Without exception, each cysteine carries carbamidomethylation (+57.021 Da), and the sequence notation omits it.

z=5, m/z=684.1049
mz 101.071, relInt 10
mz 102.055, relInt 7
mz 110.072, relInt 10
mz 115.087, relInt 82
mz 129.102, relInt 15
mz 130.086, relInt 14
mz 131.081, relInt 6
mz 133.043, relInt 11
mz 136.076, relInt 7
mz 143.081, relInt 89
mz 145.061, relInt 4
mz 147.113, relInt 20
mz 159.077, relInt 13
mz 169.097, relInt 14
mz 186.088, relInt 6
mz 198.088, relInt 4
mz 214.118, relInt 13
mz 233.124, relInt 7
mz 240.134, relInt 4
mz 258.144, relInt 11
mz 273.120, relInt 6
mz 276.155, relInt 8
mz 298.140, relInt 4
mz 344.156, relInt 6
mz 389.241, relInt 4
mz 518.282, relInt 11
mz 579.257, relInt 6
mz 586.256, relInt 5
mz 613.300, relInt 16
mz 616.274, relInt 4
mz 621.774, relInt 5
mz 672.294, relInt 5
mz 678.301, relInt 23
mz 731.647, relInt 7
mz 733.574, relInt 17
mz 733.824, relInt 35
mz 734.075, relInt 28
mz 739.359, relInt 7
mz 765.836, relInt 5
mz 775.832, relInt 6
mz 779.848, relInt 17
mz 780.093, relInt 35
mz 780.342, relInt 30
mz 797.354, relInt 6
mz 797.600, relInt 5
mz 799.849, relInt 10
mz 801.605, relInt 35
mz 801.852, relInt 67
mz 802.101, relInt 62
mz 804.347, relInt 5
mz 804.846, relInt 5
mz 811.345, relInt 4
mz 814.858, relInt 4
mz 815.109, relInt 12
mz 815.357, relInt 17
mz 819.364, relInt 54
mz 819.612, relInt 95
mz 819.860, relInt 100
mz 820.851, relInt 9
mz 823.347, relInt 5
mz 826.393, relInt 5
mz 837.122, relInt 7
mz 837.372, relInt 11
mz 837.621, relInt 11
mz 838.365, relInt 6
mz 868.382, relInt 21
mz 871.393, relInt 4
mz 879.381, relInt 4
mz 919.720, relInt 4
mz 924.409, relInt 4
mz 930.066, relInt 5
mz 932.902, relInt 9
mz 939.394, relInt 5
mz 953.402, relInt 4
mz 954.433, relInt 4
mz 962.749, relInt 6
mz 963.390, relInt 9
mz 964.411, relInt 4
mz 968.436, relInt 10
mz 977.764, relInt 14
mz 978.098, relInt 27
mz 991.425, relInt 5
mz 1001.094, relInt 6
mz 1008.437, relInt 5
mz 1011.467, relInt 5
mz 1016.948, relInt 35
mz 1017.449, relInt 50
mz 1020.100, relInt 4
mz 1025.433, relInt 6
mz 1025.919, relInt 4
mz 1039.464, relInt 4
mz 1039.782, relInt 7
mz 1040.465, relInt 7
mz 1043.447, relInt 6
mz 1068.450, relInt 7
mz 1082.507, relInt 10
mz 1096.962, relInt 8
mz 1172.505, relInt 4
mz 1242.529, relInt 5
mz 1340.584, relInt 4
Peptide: AAASGQPRPEMQCPAEHEEDMYRAADEIEK - high, 99%
Modifications: only the fixed ones
Theoretical neutral mass: 3415.4867 Da
Error: +0.4 ppm
Bonds covered: 14 of 29
Protein match: Ubiquitin thioesterase otulin (OTULIN, Q96BN8)
Residues: 35-64
Taxon: Homo sapiens
Observed mass: 3415.488 Da
Order taken from the database: G5-Q6, P7-Q12, P14-A15, E18-D20, M21-D26
Labelled peaks: imm. Q = 101.071, imm. E = 102.055, imm. H = 110.072, a2 = 115.087, y1-H2O = 129.102, y1-NH3 = 130.086, imm. C(cam) = 133.043, imm. Y = 136.076, b2 = 143.081, y1 = 147.113, b3 = 214.118, y2-H2O = 258.144, SGQ internal = 273.120, y2 = 276.155, PAE internal = 298.140, ASGQ internal = 344.156, y3 = 389.241, y4 = 518.282, y14(3+) = 579.257, y10(2+) = 613.300, y17(3+) = 678.301, y18(3+) = 731.647, PRPEMQ internal = 739.359, y13(2+) = 799.849, y14(2+) = 868.382, y15(2+) = 932.902, y24(3+) = 977.764, y24(3+) M+1 = 978.098, y17-NH3(2+) = 1008.437, y17(2+) = 1016.948, y17(2+) M+1 = 1017.449, y26(3+) = 1039.464, y18(2+) = 1096.962

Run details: Sample: Homo sapiens. Cleavage enzyme: trypsin. The experiment used HCD for fragmentation.